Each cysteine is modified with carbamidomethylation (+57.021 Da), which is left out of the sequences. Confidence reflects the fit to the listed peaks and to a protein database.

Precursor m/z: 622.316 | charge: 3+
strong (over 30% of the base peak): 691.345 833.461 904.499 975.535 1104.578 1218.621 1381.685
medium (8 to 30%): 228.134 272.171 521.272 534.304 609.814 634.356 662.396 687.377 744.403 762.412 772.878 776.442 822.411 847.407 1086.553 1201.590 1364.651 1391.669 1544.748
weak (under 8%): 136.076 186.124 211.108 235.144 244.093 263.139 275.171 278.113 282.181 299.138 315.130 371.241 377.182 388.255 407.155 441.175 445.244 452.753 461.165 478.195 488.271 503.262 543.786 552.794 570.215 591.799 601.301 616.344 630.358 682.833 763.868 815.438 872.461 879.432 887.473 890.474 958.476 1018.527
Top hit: (ac)-EIVHLQAGQCGNQIGAK (tentative); (ac)-EIVHIQAGQCGNQIGAK (tentative)
Precursor neutral mass: 1863.926 Da
Interpreted peaks under the best match: 275.171: y3 | 388.255: y4 | 503.262: b4-H2O | 521.272: b4 | 616.344: b5-H2O | 630.358: y6 | 634.356: b5 | 687.377: y7 | 744.403: b6-H2O | 762.412: b6 | 815.438: b7-H2O | 847.407: y8 | 872.461: b8-H2O | 890.474: b8 | 1018.527: b9

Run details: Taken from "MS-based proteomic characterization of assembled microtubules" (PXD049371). The sample material stems from Bos taurus. Recorded for this sample: material: purified brain tubulin; treatment: none (purified tubulin). Protein cleavage by trypsin. Run on Q Exactive HF.